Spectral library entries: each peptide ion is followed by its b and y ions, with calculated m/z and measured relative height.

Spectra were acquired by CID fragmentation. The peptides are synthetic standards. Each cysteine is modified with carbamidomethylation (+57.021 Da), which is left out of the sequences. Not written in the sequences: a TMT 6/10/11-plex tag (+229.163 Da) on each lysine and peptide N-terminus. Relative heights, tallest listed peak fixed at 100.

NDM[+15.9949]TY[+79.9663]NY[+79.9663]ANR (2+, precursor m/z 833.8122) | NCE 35
[289.162, 4] [y2]
[344.213, 19] [b1]
[360.199, 9] [y3]
[459.240, 100] [b2]
[531.178, 1] [y7++]
[603.229, 9] [y4]
[604.696, 7] [y8++]
[606.275, 8] [b3]
[662.209, 4] [y9++]
[707.323, 9] [b4]
[717.272, 15] [y5]
[950.353, 7] [b5]
[960.301, 10] [y6]
[1061.349, 11] [y7]
[1064.396, 6] [b6]
[1208.384, 44] [y8]
[1307.425, 5] [b7]
[1323.411, 10] [y9]
[1378.463, 6] [b8]
[1492.505, 9] [b9]

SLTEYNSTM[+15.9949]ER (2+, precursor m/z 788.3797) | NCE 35
[304.162, 5] [y2]
[317.202, 35] [b1]
[430.286, 37] [b2]
[451.197, 2] [y3]
[531.334, 31] [b3]
[552.245, 5] [y4]
[630.282, 1] [y10++]
[639.277, 11] [y5]
[660.377, 100] [b4]
[753.320, 13] [y6]
[823.440, 30] [b5]
[916.383, 61] [y7]
[937.483, 45] [b6]
[1024.515, 22] [b7]
[1045.426, 24] [y8]
[1125.562, 20] [b8]
[1146.473, 44] [y9]
[1259.557, 22] [y10]
[1272.598, 12] [b9]
[1401.641, 40] [b10]

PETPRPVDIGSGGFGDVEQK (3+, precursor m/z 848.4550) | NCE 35
[376.276, 12] [y1]
[405.737, 5] [b5++]
[456.266, 17] [b2]
[503.798, 2] [b7++]
[504.334, 19] [y2]
[526.285, 2] [y7++]
[557.313, 10] [b3]
[561.311, 85] [b8++]
[617.853, 6] [b9++]
[633.377, 17] [y3]
[646.364, 6] [b10++]
[655.333, 2] [y11++]
[689.880, 4] [b11++]
[718.391, 12] [b12++]
[732.445, 51] [y4]
[746.901, 14] [b13++]
[769.388, 3] [y13++]
[810.467, 5] [b5]
[818.923, 3] [y14++]
[820.436, 13] [b14++]
[904.494, 14] [y6]
[906.460, 100] [b16++]
[907.520, 28] [b6]
[945.500, 1] [y16++]
[955.994, 10] [b17++]
[994.026, 12] [y17++]
[1006.588, 5] [b7]
[1020.515, 23] [b18++]
[1044.550, 26] [y18++]
[1051.562, 5] [y7]
[1084.545, 10] [b19++]
[1108.584, 5] [y8]
[1121.615, 10] [b8]
[1165.605, 6] [y9]
[1234.699, 3] [b9]
[1252.637, 2] [y10]
[1291.721, 2] [b10]
[1309.659, 6] [y11]
[1422.743, 24] [y12]
[1435.774, 1] [b12]
[1492.796, 1] [b13]
[1537.770, 2] [y13]
[1733.891, 1] [y15]
[1811.913, 1] [b16]

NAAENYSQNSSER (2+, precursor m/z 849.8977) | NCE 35
[344.213, 47] [b1]
[391.194, 4] [y3]
[415.250, 40] [b2]
[478.226, 9] [y4]
[485.715, 10] [y8++]
[486.287, 41] [b3]
[615.330, 79] [b4]
[720.327, 13] [y6]
[729.373, 67] [b5]
[807.359, 62] [y7]
[892.436, 45] [b6]
[970.422, 22] [y8]
[979.468, 24] [b7]
[1084.465, 100] [y9]
[1107.527, 32] [b8]
[1213.508, 68] [y10]
[1221.570, 21] [b9]
[1284.545, 56] [y11]
[1355.582, 42] [y12]
[1395.634, 13] [b11]
[1524.676, 18] [b12]

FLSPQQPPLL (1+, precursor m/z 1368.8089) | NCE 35
[439.292, 7] [y4]
[490.323, 6] [b2]
[577.355, 17] [b3]
[792.461, 11] [y7]
[802.466, 13] [b5]
[879.493, 2] [y8]
[930.525, 100] [b6]
[1027.577, 5] [b7]
[1124.630, 3] [b8]
[1237.714, 21] [b9]

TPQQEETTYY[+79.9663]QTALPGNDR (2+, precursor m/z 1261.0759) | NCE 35
[461.210, 3] [y4]
[556.329, 8] [b3]
[558.263, 100] [y5]
[671.347, 25] [y6]
[684.388, 9] [b4]
[742.384, 10] [y7]
[813.430, 10] [b5]
[843.432, 10] [y8]
[854.864, 2] [y14++]
[919.386, 4] [y15++]
[942.473, 22] [b6]
[971.490, 8] [y9]
[1043.521, 8] [b7]
[1047.444, 2] [y17++]
[1095.971, 7] [y18++]
[1144.568, 13] [b8]
[1214.520, 21] [y10]
[1307.632, 11] [b9]
[1377.583, 12] [y11]
[1478.631, 8] [y12]
[1550.661, 6] [b10]
[1579.679, 15] [y13]
[1678.720, 12] [b11]
[1708.721, 5] [y14]
[1837.764, 1] [y15]
[1850.805, 6] [b13]
[1963.889, 56] [b14]
[1965.823, 3] [y16]

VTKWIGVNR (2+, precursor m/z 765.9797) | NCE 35
[289.162, 3] [y2]
[329.239, 15] [b1]
[388.230, 4] [y3]
[430.286, 7] [b2]
[445.252, 24] [y4]
[487.315, 8] [b4++]
[543.857, 9] [b5++]
[551.340, 6] [y7++]
[558.336, 13] [y5]
[572.368, 6] [b6++]
[601.864, 17] [y8++]
[621.902, 11] [b7++]
[678.924, 33] [b8++]
[744.415, 100] [y6]
[787.544, 12] [b3]
[973.624, 21] [b4]
[1086.708, 22] [b5]
[1101.673, 6] [y7]
[1143.729, 8] [b6]
[1202.721, 41] [y8]
[1242.797, 10] [b7]
[1356.840, 42] [b8]

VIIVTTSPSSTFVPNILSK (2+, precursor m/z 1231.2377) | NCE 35
[376.276, 3] [y1]
[442.323, 17] [b2]
[463.308, 7] [y2]
[555.407, 31] [b3]
[576.392, 7] [y3]
[654.475, 33] [b4]
[689.476, 3] [y4]
[711.414, 4] [y11++]
[755.523, 22] [b5]
[803.519, 2] [y5]
[856.570, 11] [b6]
[900.572, 100] [y6]
[943.603, 20] [b7]
[999.640, 13] [y7]
[1127.687, 3] [b9]
[1146.708, 12] [y8]
[1214.719, 8] [b10]
[1247.756, 5] [y9]
[1315.767, 3] [b11]
[1334.788, 6] [y10]
[1421.820, 5] [y11]
[1462.835, 7] [b12]
[1518.873, 72] [y12]
[1561.904, 31] [b13]
[1605.905, 24] [y13]
[1706.953, 13] [y14]
[1773.000, 1] [b15]
[1808.000, 17] [y15]
[1886.084, 2] [b16]
[1907.069, 9] [y16]
[1999.168, 1] [b17]

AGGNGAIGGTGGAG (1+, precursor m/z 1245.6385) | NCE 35
[415.250, 5] [b3]
[476.210, 3] [y7]
[529.293, 27] [b4]
[586.315, 37] [b5]
[589.294, 2] [y8]
[657.352, 88] [b6]
[770.436, 100] [b7]
[827.457, 36] [b8]
[884.479, 33] [b9]
[888.417, 1] [y12]
[945.438, 6] [y13]
[985.526, 47] [b10]
[1042.548, 26] [b11]
[1099.569, 49] [b12]
[1170.606, 79] [b13]

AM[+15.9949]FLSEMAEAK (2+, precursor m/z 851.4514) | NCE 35
[301.207, 27] [b1]
[376.276, 86] [y1]
[447.313, 100] [y2]
[448.243, 20] [b2]
[454.241, 2] [y6++]
[554.299, 1] [y8++]
[576.355, 33] [y3]
[595.311, 22] [b3]
[627.834, 3] [y9++]
[647.393, 44] [y4]
[701.351, 2] [y10++]
[708.395, 34] [b4]
[778.433, 77] [y5]
[795.427, 20] [b5]
[907.476, 34] [y6]
[924.470, 34] [b6]
[994.508, 84] [y7]
[1055.510, 22] [b7]
[1107.592, 43] [y8]
[1126.547, 19] [b8]
[1254.660, 35] [y9]
[1255.590, 69] [b9]
[1326.627, 51] [b10]
[1401.696, 10] [y10]

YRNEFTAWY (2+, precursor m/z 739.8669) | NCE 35
[368.160, 8] [y2]
[393.234, 3] [b1]
[396.714, 8] [b4++]
[439.198, 2] [y3]
[470.248, 5] [b5++]
[520.772, 26] [b6++]
[540.245, 7] [y4]
[543.754, 1] [y8++]
[549.335, 4] [b2]
[556.290, 52] [b7++]
[649.330, 100] [b8++]
[663.378, 4] [b3]
[687.314, 2] [y5]
[792.420, 9] [b4]
[939.489, 6] [b5]
[1040.536, 7] [b6]
[1086.500, 4] [y8]
[1111.573, 58] [b7]
[1297.653, 3] [b8]

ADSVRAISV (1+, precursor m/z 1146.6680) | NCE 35
[416.234, 6] [b2]
[503.266, 5] [b3]
[545.341, 4] [y5]
[602.335, 6] [b4]
[644.409, 3] [y6]
[731.441, 100] [y7]
[758.436, 18] [b5]
[829.473, 9] [b6]
[846.468, 7] [y8]
[942.557, 8] [b7]
[1029.589, 13] [b8]